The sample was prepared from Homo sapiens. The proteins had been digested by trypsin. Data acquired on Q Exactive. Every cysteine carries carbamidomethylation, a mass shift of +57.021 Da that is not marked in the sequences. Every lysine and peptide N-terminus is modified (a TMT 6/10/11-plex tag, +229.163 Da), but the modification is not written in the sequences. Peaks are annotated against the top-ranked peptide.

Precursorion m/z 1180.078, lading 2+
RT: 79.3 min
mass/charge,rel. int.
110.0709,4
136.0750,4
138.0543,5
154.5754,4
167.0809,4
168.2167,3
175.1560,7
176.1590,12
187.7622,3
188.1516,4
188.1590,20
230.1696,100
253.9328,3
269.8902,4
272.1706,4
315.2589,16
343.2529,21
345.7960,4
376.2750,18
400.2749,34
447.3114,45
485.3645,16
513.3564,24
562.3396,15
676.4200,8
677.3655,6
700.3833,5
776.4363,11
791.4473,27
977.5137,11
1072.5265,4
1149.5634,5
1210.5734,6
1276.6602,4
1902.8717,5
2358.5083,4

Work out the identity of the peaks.
376.2750 → y1
447.3114 → y2
562.3396 → y3
677.3655 → y4
776.4363 → y5
1210.5734 → y9
343.2529 → b1
400.2749 → b2
513.3564 → b3
676.4200 → b4
791.4473 → b5
977.5137 → b7
1149.5634 → b9
315.2589 → a1
485.3645 → a3
136.0750 → immonium Y
230.1696 → cleaved tag

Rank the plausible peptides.
LGIYDADGDGDFDVDDAK (strong, 90%)

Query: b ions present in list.
b1, b2, b3, b4, b5, b7 and b9.

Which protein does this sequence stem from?
Aspartyl/asparaginyl beta-hydroxylase (ASPH, Q12797), residues 87 to 104.

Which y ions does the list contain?
y1, y2, y3, y4, y5 and y9.

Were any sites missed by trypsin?
Missed cleavages: none.